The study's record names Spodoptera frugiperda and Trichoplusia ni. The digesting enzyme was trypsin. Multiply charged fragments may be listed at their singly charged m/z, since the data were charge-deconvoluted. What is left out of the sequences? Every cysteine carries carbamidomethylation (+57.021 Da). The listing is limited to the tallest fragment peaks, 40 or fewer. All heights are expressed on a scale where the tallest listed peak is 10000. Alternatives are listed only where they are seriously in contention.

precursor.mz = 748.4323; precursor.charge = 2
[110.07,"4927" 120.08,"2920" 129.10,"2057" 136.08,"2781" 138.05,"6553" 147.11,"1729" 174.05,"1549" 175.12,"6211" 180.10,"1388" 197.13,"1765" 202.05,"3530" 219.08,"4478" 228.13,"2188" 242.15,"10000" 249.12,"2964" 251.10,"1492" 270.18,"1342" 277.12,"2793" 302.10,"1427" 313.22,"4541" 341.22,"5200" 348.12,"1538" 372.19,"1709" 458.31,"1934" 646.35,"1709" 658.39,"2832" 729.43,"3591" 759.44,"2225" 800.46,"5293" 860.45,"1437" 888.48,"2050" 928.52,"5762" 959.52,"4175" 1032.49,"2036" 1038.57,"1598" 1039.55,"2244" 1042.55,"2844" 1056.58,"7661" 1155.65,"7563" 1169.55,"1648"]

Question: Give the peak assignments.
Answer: [(175.12, "y1 +R"), (458.31, "y4 +LAV"), (658.39, "y6 +AE"), (729.43, "y7 +A"), (800.46, "y8 +A"), (928.52, "y9 +Q"), (1056.58, "y10 +Q"), (1155.65, "y11 +V"), (242.15, "b3 +AGL"), (341.22, "b4 +V"), (1039.55, "y10-NH3"), (313.22, "a4"), (228.13, "internal VQ"), (270.18, "internal GLV")]

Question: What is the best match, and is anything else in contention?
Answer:
  AGLVVQQAAAELAVR (99%)

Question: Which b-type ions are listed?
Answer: b3 and b4.

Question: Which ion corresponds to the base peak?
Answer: The peak at m/z 242.15 belongs to b3, i.e. the first 3 residues (AGL), charge 1+.